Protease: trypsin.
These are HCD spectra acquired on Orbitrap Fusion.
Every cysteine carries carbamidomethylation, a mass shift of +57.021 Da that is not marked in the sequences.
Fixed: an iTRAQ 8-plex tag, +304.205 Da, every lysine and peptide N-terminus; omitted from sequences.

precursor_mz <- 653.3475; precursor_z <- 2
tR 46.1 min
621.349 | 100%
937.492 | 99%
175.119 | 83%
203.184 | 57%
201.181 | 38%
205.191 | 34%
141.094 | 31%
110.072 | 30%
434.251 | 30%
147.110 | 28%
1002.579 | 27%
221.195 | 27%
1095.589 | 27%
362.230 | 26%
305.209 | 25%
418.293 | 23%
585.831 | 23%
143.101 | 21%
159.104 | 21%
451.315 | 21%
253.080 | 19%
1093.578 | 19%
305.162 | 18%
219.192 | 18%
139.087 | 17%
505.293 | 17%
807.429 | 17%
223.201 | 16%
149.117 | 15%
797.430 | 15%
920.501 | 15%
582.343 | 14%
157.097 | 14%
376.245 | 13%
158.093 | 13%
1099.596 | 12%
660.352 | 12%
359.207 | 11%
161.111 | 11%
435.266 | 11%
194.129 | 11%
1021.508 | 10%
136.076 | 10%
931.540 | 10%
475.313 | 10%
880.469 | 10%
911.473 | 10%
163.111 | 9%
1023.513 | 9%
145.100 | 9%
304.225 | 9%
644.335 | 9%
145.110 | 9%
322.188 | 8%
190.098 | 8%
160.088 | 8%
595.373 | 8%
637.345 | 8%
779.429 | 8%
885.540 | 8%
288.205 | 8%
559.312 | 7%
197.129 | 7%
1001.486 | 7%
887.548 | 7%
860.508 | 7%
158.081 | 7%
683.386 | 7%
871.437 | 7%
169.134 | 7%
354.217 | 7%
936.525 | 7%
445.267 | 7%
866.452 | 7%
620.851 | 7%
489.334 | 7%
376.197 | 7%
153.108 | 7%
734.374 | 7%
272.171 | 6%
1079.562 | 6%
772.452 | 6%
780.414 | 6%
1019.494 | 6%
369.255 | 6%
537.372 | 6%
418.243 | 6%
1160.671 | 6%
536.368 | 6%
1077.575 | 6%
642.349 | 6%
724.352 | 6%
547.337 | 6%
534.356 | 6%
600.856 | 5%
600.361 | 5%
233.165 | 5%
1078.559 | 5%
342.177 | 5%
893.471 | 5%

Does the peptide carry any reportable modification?
Yes, oxidation on M2.

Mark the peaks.
175.119	y1 +R
322.188	y2 +F
435.266	y3 +L
582.343	y4 +F
683.386	y5 +T
797.430	y6 +N
362.230	b1 +G
724.352	b4 +M[+15.9949]NT
871.437	b5 +F
158.093	y1-NH3
305.162	y2-NH3
418.243	y3-NH3
779.429	y6-H2O
780.414	y6-NH3
880.469	y7-CH4SO
559.312	b3-CH4SO
807.429	b5-CH4SO
621.349	p-CH4SO 2+
644.335	p-H2O 2+

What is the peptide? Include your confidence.
  GM[+15.9949]NTFLFR: 99%

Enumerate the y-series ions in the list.
y1, y2, y3, y4, y5 and y6.

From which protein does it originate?
AMP deaminase (AMPD1, A0A8D1MIJ2), residues 592 to 599 (shared; other genes: 1).